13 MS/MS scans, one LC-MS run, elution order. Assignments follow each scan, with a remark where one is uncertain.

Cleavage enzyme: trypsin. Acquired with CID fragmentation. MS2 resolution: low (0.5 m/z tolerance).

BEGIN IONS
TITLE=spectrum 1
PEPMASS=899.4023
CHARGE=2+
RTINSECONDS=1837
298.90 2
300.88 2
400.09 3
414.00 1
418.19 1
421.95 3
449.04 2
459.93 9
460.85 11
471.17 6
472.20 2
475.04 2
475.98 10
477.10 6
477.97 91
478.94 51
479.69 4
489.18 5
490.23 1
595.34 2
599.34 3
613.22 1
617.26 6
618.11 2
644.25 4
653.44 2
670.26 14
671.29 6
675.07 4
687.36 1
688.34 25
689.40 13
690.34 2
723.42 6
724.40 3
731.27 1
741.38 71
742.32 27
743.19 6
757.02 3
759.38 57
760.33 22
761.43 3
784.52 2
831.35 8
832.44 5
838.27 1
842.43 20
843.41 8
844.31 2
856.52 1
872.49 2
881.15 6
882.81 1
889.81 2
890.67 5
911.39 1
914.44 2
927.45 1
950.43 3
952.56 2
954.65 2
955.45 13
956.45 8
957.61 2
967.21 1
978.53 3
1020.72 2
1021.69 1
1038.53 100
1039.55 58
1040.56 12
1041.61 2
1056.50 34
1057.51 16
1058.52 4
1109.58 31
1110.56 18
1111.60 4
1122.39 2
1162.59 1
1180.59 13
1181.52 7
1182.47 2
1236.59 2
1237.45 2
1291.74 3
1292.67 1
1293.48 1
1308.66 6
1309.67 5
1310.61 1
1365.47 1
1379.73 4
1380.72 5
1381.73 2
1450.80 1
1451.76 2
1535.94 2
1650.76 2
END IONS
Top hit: ESNTENGSFPTQAAESK isolated at M+1
Estimated probability: 25%
Alternatives: none of these - 75%
What each peak is: 831.35 y8, 832.44 y8 13C, 978.53 y9

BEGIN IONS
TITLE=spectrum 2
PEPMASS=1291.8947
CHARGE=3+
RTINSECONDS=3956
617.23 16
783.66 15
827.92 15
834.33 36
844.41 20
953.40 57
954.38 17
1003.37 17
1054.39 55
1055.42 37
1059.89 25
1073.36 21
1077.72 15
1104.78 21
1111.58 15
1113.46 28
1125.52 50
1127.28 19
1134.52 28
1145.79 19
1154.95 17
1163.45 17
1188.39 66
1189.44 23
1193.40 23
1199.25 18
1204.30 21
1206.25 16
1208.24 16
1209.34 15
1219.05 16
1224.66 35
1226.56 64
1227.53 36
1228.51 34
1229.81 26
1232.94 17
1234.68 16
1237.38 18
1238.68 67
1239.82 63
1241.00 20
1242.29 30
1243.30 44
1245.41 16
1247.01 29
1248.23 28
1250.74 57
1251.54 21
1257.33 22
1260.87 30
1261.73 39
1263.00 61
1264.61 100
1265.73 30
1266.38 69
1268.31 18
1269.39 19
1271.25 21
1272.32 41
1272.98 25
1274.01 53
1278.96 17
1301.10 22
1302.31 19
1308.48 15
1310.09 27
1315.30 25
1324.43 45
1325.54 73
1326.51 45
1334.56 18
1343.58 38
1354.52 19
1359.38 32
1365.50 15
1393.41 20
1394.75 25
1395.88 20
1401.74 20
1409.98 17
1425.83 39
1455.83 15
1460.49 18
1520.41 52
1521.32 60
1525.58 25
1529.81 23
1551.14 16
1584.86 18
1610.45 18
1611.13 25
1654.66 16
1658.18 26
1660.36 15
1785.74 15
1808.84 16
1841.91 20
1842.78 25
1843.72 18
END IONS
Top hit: KEGEDFQPAADGGVDMYGYSTETVVTATGNEGEYER isolated at M+1
Estimated probability: 99%
Modified residues: none
Backbone bonds with an ion: 16 of 35
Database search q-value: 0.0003
What each peak is: 827.92 y15++, 834.33 b7, 953.40 y8, 954.38 y8 13C, 1003.37 y18++, 1054.39 y9, 1055.42 y9 13C, 1059.89 b20++, 1113.46 y20++, 1125.52 y10, 1188.39 b11, 1189.44 b11 13C, 1226.56 y11, 1227.53 y11 13C, 1324.43 b25++, 1325.54 y12, 1326.51 y12 13C, 1343.58 y25++, 1520.41 y29++, 1525.58 y14, 1611.13 b31++, 1654.66 y15, 1658.18 y31++, 1785.74 b34++, 1842.78 y17, 1843.72 y17 13C

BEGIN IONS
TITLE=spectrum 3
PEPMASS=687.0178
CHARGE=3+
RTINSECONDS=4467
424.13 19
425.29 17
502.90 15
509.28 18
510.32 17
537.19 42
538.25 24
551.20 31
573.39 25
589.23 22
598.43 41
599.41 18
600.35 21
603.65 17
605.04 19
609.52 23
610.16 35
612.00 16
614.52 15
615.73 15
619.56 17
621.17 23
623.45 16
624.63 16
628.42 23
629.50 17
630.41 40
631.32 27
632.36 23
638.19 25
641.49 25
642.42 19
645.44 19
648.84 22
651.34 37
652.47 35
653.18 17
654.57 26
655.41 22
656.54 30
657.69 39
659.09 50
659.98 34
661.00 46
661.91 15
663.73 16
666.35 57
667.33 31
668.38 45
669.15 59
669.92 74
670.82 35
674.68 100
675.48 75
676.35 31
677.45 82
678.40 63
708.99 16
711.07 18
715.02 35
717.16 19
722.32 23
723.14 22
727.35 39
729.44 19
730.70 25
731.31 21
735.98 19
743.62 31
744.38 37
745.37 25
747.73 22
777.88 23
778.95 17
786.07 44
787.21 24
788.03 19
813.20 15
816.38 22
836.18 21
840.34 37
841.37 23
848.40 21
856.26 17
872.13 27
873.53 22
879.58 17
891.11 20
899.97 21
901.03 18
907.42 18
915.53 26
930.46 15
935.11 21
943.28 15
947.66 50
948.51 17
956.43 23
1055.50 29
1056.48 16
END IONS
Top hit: WGGALLELSQMQNGPESLK isolated at M+1
Estimated probability: 80%
Alternatives: none of these - 20%
What each peak is: 573.39 y5, 598.43 b6, 599.41 b6 13C, 610.16 y11++, 630.41 y6, 666.35 y12++, 715.02 b13++, 727.35 b7, 743.62 b14++, 744.38 y7, 840.34 b8, 841.37 b8 13C, 879.58 y16++, 899.97 b17++, 956.43 b18++, 1055.50 b10, 1056.48 b10 13C

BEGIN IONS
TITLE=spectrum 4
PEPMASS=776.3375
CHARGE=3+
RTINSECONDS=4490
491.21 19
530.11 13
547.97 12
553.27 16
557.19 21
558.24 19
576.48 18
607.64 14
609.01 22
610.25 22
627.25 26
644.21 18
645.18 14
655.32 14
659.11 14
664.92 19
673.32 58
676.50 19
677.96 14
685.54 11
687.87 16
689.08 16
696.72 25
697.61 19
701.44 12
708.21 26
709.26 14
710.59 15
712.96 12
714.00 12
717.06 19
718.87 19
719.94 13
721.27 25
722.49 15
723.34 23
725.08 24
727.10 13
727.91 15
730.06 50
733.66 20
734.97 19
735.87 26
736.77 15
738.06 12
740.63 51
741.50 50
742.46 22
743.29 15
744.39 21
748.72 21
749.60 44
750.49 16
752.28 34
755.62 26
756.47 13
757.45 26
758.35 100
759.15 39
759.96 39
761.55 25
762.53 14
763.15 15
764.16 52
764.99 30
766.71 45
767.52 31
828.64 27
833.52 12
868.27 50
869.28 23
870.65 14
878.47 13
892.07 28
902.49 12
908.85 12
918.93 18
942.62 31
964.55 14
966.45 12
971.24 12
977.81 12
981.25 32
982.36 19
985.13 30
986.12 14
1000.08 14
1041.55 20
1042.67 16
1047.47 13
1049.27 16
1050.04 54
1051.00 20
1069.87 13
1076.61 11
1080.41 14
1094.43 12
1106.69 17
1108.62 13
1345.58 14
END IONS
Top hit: EIEASDMSALQAVIC[Carbamidomethyl]C[Carbamidomethyl]DEER isolated at M+1
Estimated probability: 99%
Modified residues: carbamidomethylation on C15 and carbamidomethylation on C16
Backbone bonds with an ion: 9 of 19
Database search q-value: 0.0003
What each peak is: 530.11 b5 or y4-H2O, 627.25 b6-H2O, 673.32 b13++, 696.72 y11++, 708.21 y5, 709.26 y5 13C, 730.06 b14++, 758.35 b7-H2O, 868.27 y6, 869.28 y6 13C, 942.62 y16++, 977.81 y17++, 981.25 y7, 982.36 y7 13C, 1047.47 b10, 1076.61 b19++, 1080.41 y8, 1345.58 b13

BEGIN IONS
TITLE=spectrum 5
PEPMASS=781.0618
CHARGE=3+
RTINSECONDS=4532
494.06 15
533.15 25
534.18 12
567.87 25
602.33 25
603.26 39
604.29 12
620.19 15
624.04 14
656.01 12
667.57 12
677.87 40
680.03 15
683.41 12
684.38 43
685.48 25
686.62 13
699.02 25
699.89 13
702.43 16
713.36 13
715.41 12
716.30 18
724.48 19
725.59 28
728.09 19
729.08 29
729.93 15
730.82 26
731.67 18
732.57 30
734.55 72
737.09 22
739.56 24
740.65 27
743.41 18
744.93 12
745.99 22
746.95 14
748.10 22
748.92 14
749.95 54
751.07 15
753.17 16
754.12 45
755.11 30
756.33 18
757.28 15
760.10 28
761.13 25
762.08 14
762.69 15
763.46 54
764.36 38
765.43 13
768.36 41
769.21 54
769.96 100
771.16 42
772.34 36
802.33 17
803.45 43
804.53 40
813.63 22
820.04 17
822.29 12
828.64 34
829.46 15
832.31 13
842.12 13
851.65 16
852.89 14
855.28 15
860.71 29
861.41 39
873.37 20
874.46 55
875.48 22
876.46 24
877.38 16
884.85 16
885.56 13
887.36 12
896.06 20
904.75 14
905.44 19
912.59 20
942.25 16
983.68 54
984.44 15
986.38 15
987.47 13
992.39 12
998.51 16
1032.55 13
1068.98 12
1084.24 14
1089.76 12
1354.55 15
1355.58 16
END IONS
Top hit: YNAALSYTNQDLIASLNLN[Deamidated]NK
Estimated probability: 45%
Alternatives: YNAALSYTNQDLIASLNLNN[Deamidated]K - 35%; YNAALSYTNQDLIASLN[Deamidated]LNNK - 20%
The site of the modification is ambiguous.
What each peak is (first sequence): 533.15 b5, 602.33 b6-H2O, 603.26 y5, 604.29 y5 13C, 620.19 b6, 677.87 b12++, 716.30 y6, 734.55 b13++, 769.96 b14++, 803.45 y7, 813.63 b15++, 861.41 y15++, 874.46 y8, 875.48 y8 13C, 983.68 b18++, 998.51 b9, 1089.76 y20++, 1354.55 b12, 1355.58 b12 13C

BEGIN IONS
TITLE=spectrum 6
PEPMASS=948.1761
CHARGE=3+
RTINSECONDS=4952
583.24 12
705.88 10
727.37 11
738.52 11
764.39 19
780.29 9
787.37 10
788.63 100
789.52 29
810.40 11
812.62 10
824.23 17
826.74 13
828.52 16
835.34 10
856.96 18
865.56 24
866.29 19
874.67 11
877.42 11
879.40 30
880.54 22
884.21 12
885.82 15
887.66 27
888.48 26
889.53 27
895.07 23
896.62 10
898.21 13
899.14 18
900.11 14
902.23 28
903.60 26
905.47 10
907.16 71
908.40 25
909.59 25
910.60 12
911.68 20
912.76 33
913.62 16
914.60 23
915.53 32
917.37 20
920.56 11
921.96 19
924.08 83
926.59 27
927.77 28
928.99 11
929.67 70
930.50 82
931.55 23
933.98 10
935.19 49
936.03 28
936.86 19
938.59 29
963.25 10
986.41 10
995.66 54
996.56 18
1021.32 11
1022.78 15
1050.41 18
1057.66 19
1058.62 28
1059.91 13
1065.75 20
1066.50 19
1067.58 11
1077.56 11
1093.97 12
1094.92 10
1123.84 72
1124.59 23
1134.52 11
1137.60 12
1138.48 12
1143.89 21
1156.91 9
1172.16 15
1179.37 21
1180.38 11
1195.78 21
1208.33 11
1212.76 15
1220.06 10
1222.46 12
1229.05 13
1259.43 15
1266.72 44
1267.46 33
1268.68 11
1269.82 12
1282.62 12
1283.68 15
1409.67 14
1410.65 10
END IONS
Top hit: ITGHNGFPVVDEPPVSEAPELVGLVLR isolated at M+1
Estimated probability: 90%
Modified residues: none
Backbone bonds with an ion: 6 of 26
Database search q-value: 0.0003
What each peak is: 727.37 b7, 788.63 y15++, 824.23 b16++ or b8, 905.47 b9-H2O, 924.08 b18++, 995.66 y9, 996.56 y9 13C, 1137.60 b11, 1195.78 y11, 1266.72 b12, 1282.62 y12

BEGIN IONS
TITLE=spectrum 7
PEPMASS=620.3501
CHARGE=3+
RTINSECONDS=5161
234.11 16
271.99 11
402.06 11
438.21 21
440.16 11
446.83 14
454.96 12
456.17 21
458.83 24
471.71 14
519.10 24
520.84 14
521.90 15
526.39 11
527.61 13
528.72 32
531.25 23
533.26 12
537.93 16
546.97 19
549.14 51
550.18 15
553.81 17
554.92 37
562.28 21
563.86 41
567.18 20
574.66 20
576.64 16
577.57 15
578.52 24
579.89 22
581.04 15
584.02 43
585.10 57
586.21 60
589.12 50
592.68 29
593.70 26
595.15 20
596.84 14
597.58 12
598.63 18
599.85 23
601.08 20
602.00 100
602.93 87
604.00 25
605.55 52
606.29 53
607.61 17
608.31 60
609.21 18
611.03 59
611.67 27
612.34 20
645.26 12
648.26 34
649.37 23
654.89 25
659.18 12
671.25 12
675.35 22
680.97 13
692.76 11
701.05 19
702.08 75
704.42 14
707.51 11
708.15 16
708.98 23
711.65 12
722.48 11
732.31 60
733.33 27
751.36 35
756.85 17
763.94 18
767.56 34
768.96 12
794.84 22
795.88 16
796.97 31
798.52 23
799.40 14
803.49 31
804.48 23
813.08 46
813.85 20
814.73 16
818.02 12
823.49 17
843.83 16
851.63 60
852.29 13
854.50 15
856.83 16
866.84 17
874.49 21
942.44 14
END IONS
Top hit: GVLSVPEFILAGDNLVSK isolated at M+1
Estimated probability: 99%
Modified residues: none
Backbone bonds with an ion: 9 of 17
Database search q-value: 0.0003
What each peak is: 234.11 y2, 456.17 b5, 458.83 y9++, 528.72 b10++, 554.92 b11-H2O++, 563.86 b11++, 589.12 y11++, 675.35 y6, 702.08 y13++, 732.31 y7, 733.33 y7 13C, 751.36 y14++, 803.49 y8, 813.08 b16++, 851.63 y16++, 942.44 b9

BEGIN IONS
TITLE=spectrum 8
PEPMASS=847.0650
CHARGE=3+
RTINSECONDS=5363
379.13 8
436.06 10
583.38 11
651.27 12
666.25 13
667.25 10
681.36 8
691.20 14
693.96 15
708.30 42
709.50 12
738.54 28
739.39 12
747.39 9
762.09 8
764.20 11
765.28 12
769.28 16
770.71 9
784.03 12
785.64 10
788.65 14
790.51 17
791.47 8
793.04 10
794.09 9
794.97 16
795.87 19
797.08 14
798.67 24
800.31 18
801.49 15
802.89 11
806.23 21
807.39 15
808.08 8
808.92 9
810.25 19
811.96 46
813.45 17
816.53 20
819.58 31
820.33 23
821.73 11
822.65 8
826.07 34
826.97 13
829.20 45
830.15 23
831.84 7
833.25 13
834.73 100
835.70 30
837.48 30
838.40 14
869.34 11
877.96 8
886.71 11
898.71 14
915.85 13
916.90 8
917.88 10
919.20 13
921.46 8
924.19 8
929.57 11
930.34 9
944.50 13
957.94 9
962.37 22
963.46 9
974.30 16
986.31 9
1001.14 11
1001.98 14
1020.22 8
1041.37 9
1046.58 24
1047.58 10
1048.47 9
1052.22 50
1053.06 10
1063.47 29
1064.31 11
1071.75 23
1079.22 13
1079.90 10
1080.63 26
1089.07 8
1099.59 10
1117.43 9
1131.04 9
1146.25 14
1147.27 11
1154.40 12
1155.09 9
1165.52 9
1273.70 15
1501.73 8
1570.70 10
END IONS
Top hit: SGAFGTYDYTPLLDSLEGNTGFGR isolated at M+1
Estimated probability: 90%
Modified residues: none
Backbone bonds with an ion: 11 of 23
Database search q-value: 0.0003
What each peak is: 379.13 y3, 436.06 y4, 651.27 y6, 666.25 b7-H2O, 693.96 b13++, 708.30 y7, 738.54 y14++, 794.97 b15++, 837.48 y8, 838.40 y8 13C, 915.85 b17++, 944.50 b18++ or b9-H2O, 962.37 b9, 963.46 b9 13C, 1052.22 b20++, 1063.47 b10, 1064.31 b10 13C, 1080.63 b21++, 1273.70 b12, 1501.73 b14

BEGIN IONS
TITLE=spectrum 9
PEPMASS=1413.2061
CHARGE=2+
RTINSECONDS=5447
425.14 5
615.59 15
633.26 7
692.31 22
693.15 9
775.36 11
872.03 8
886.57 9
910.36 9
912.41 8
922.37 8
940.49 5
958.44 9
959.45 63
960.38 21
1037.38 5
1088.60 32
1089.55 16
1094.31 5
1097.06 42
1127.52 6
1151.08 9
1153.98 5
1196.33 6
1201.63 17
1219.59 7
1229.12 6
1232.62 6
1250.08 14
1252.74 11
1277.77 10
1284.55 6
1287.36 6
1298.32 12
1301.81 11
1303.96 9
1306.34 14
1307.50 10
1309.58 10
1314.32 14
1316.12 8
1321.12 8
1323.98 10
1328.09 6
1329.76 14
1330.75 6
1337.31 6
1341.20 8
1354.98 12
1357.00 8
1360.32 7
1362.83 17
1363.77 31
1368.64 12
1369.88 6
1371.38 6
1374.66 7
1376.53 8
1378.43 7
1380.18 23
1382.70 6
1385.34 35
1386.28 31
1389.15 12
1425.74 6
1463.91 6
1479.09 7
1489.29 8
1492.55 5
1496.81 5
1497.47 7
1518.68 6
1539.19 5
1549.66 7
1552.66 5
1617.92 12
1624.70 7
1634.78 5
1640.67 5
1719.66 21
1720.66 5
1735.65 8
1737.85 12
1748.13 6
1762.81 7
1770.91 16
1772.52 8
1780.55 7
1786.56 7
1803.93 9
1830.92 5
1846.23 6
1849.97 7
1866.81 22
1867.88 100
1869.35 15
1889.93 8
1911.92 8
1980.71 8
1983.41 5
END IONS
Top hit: VATFTLPDLPYDYGALEPAVSGEIMR
Estimated probability: 99%
Modified residues: none
Precursor mass error: -0.6 ppm
Backbone bonds with an ion: 11 of 25
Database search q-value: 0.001
Termini: one end was not made by the enzyme
What each peak is: 633.26 b6, 692.31 y6, 693.15 y6 13C, 940.49 b9-H2O, 958.44 b9, 959.45 y9, 960.38 y9 13C, 1088.60 y10, 1089.55 y10 13C, 1097.06 y20++, 1201.63 y11, 1277.77 y23++, 1328.09 y24++, 1329.76 y13, 1330.75 y13 13C, 1363.77 y25++, 1496.81 b13, 1624.70 b15, 1737.85 b16, 1770.91 y16, 1866.81 b17, 1867.88 y17

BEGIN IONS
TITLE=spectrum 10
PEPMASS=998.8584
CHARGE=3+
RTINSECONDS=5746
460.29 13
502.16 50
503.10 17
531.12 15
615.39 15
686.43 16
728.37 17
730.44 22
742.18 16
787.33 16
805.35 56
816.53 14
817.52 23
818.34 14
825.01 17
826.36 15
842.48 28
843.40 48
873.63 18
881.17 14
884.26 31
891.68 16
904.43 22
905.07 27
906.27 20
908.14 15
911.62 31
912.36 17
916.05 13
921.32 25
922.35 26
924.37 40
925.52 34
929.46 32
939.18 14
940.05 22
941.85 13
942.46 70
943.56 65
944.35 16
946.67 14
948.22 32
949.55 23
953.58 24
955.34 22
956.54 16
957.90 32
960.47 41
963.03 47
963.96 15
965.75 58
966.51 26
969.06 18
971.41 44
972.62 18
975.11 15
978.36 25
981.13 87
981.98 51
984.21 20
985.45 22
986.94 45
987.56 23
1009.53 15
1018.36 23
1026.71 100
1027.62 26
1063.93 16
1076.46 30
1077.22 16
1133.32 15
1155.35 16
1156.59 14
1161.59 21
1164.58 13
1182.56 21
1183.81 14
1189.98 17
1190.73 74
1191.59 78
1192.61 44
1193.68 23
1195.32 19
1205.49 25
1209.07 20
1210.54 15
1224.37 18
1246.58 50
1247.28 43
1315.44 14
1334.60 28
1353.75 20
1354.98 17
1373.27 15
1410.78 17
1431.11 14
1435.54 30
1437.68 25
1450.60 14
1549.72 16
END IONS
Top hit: C[Carbamidomethyl]SGTPQVLVPVANGSEEIEALNLIDVLR isolated at M+1
Estimated probability: 50%
Alternatives: C[Carbamidomethyl]SGTPQVLVPVAN[Deamidated]GSEEIEALNLIDVLR - 45%
Either deamidation, or the instrument picked a heavier isotope.
What each peak is (first sequence): 502.16 y4, 615.39 y5, 728.37 y6, 730.44 b7, 826.36 b8-NH3, 842.48 y7, 843.40 b8, 942.46 b9, 978.36 y18++, 1026.71 y9 or y19++, 1076.46 b21++ or y20++, 1191.59 b12-H2O, 1192.61 b12-H2O 13C, 1246.58 b24++ or y23++, 1353.75 b26++

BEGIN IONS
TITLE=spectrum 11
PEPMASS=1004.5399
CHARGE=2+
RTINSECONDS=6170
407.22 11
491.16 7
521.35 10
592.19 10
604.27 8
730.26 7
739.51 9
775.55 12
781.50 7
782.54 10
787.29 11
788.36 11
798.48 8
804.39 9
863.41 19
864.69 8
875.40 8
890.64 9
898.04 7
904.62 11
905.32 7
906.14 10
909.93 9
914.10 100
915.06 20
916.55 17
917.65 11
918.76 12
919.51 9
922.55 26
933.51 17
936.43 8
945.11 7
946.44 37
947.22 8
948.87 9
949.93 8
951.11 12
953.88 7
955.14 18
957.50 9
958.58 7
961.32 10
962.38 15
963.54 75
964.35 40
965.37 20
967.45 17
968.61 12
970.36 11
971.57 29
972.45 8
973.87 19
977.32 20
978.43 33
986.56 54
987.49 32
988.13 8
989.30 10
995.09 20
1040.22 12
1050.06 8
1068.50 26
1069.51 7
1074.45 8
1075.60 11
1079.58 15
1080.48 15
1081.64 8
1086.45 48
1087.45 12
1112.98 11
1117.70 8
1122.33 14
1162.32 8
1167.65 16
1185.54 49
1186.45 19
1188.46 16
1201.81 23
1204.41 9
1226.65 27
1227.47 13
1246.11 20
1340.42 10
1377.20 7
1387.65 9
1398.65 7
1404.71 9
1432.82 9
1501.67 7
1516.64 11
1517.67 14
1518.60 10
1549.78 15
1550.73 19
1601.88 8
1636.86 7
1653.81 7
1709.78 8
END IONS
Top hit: SGLLSPLIAEDIYEVIM[Oxidation]K isolated at M+1
Estimated probability: 30%
Alternatives: TPLYTDTTAAGISLLFAPR - 20%; none of these - 50%
More than one peptide fits the precursor and some of the fragments.
What each peak is (first sequence): 407.22 y3, 775.55 y13++, 781.50 b8, 798.48 y6, 875.40 y15++, 963.54 b10-H2O, 964.35 b10-H2O 13C, 995.09 precursor-H2O++, 1226.65 y10, 1227.47 y10 13C, 1501.67 b14, 1549.78 y13, 1636.86 y14

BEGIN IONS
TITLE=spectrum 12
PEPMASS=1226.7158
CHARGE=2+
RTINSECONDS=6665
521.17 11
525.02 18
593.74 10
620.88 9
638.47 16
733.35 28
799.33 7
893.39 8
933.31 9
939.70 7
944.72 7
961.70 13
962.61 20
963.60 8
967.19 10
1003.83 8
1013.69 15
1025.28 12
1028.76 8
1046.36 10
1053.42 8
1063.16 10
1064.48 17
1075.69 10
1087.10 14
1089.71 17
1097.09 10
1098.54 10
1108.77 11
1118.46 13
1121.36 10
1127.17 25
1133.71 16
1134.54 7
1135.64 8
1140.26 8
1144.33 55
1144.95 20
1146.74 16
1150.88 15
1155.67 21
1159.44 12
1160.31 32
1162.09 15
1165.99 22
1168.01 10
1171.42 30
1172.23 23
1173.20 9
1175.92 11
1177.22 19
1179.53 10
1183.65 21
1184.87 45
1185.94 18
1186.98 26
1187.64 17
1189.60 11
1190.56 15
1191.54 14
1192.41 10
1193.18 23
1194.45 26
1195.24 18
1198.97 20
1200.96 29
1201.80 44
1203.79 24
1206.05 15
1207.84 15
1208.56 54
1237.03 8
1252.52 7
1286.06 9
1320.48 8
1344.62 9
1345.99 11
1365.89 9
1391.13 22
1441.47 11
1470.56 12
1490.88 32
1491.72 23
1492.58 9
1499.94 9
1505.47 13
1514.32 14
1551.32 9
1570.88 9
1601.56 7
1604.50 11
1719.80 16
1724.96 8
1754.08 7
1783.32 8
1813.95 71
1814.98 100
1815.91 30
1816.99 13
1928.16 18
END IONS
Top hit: LGIQLLPLLPISEALFPDAGFVK isolated at M+1
Estimated probability: 35%
Alternatives: none of these - 65%
What each peak is: 521.17 y5, 638.47 b6, 733.35 y7, 944.72 b9-NH3, 961.70 b9, 1064.48 y10, 1490.88 y14, 1491.72 y14 13C, 1813.95 y17

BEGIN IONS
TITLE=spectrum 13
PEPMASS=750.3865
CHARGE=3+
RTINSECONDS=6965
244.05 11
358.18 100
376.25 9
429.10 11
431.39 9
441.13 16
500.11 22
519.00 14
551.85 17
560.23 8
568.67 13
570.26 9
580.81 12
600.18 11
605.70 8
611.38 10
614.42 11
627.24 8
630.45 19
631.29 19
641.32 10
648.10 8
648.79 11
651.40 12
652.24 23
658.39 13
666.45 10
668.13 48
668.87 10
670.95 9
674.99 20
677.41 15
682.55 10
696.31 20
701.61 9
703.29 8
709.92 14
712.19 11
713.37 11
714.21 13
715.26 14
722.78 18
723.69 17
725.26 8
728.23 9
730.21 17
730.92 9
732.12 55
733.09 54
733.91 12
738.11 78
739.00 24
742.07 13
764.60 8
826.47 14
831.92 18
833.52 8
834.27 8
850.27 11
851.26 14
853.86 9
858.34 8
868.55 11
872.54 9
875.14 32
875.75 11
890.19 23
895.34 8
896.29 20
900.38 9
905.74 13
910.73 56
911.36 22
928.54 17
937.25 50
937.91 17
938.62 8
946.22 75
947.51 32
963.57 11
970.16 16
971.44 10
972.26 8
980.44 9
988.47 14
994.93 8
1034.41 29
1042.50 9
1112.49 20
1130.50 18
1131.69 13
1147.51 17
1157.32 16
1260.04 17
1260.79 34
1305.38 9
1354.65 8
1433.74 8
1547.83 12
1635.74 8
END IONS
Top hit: EETVEYVLALIDEMLAANPK isolated at M+1
Estimated probability: 99%
Modified residues: none
Backbone bonds with an ion: 11 of 19
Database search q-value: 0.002
What each peak is: 244.05 y2, 358.18 y3, 429.10 y4, 441.13 b4-H2O, 500.11 y5, 560.23 a5, 570.26 b5-H2O, 850.27 b7, 875.14 b15++, 895.34 y16++, 910.73 b16++, 937.25 b17-H2O++, 946.22 b17++, 963.57 b8, 971.44 y9-NH3, 988.47 y9, 1034.41 b9, 1147.51 b10, 1260.79 b11, 1635.74 b14